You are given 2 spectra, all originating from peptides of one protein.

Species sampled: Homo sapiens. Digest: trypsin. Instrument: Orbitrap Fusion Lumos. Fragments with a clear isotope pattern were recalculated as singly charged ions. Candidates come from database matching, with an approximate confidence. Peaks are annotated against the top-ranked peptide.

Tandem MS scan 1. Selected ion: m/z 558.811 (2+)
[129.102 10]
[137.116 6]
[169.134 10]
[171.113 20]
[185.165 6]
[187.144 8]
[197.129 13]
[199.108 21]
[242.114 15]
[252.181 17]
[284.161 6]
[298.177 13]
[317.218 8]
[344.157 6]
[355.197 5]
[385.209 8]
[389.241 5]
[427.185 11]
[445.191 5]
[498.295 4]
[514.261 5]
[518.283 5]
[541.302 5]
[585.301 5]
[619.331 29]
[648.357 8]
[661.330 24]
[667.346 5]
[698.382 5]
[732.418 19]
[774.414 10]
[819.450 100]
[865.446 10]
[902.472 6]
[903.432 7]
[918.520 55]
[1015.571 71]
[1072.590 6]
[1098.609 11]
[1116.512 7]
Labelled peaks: 252.181 y2+ +PK[Label:13C(6)15N(2)], 389.241 y3+ +H, 518.283 y4+ +E, 619.331 y5+ +T, 732.418 y6+ +I, 819.450 y7+ +S, 918.520 y8+ +V, 1015.571 y9+ +P, 199.108 b2+ +TP, 298.177 b3+ +V, 385.209 b4+ +S, 498.295 b5+ +I, 865.446 b8+ +TEH, 137.116 y1-H2O+, 171.113 a2+, 169.134 internal PV-CO, 197.129 internal PV, 284.161 internal PVS
Call: TPVSITEHPK[Label:13C(6)15N(2)]
Certainty: very high, 99%

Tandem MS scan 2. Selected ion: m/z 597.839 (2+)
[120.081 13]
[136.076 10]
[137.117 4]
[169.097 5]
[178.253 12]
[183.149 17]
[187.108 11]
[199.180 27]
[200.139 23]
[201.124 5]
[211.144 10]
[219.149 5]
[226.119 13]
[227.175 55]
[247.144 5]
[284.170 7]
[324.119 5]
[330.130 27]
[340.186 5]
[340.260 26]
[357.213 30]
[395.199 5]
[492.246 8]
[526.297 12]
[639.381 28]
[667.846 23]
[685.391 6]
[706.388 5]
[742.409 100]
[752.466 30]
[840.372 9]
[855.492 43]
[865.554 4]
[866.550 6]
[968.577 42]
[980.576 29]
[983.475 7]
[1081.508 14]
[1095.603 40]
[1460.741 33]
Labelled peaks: 284.170 y2+ +EK[Label:13C(6)15N(2)], 526.297 y4+ +IE, 639.381 y5+ +I, 752.466 y6+ +L, 865.554 y7+ +L, 980.576 y8+ +D, 1095.603 y9+ +D, 330.130 b3+ +VDD, 137.117 y1-H2O+, 395.199 y3-H2O+, 187.108 a2+, 340.260 internal LLI
Call: VDDLLIIEEK[Label:13C(6)15N(2)]
Certainty: very high, 99%

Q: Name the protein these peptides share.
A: Cytoplasmic dynein 1 heavy chain 1 (DYNC1H1, Q14204).